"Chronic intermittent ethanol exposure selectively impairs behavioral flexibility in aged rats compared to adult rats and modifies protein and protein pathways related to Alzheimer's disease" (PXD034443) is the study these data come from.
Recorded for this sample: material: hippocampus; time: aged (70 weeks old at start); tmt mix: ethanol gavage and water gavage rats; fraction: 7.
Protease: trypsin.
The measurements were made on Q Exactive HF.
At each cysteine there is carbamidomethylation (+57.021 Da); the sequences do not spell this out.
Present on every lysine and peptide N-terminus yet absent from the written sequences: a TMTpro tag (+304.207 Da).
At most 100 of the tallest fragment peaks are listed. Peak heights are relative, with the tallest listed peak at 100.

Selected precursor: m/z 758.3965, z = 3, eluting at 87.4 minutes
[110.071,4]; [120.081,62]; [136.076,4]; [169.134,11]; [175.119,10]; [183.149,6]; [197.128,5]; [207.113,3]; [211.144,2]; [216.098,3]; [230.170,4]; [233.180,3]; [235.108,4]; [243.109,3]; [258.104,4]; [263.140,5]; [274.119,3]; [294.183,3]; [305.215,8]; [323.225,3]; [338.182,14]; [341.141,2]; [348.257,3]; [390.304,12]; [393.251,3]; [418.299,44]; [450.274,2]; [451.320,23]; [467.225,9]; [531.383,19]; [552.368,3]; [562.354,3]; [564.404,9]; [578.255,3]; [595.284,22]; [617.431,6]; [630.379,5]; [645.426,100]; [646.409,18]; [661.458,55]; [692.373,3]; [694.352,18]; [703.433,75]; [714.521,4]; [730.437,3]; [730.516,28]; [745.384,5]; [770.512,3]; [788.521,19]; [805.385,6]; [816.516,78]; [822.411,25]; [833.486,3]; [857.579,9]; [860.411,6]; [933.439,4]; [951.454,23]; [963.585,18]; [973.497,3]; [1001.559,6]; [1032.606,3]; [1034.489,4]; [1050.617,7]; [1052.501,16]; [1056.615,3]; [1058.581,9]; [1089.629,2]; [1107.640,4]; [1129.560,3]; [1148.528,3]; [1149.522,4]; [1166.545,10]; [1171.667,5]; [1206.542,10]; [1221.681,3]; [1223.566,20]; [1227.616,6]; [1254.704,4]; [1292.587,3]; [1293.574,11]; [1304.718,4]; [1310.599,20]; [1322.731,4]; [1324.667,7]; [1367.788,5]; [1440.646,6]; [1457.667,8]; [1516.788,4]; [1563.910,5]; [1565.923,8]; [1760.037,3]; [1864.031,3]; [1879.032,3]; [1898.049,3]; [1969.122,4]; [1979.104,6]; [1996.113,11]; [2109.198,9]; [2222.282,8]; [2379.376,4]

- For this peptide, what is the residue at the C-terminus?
  It is arginine (R).

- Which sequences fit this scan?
  ILDGIFSGNTEQVQEYR
Estimated confidence: high, 99%

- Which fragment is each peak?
  Imm-F (120.081) | Imm-Y (136.076) | y1 (175.119) | int(FS-CO) (207.113) | int(NT) (216.098) | int(FS) (235.108) | cleaved tag (305.215) | y2 (338.182) | a1 (390.304) | b1 (418.299) | y3 (467.225) | b2 (531.383) | y4-NH3 (578.255) | y4 (595.284) | b3 (646.409) | y5 (694.352) | b4 (703.433) | a5 (788.521) | y6-NH3 (805.385) | b5 (816.516) | y6 (822.411) | y7-H2O (933.439) | y7 (951.454) | b6 (963.585) | b7-H2O (1032.606) | y8-H2O (1034.489) | b7 (1050.617) | y8 (1052.501) | b8-H2O (1089.629) | b8 (1107.640) | y9-H2O (1148.528) | y9-NH3 (1149.522) | y9 (1166.545) | y10-NH3 (1206.542) | b9 (1221.681) | y10 (1223.566) | y11-H2O (1292.587) | y11-NH3 (1293.574) | b10-H2O (1304.718) | y11 (1310.599) | b10 (1322.731) | y12-NH3 (1440.646) | y12 (1457.667)

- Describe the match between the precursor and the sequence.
  Taking 758.3959 as the calculated m/z, the error equals +0.7 ppm.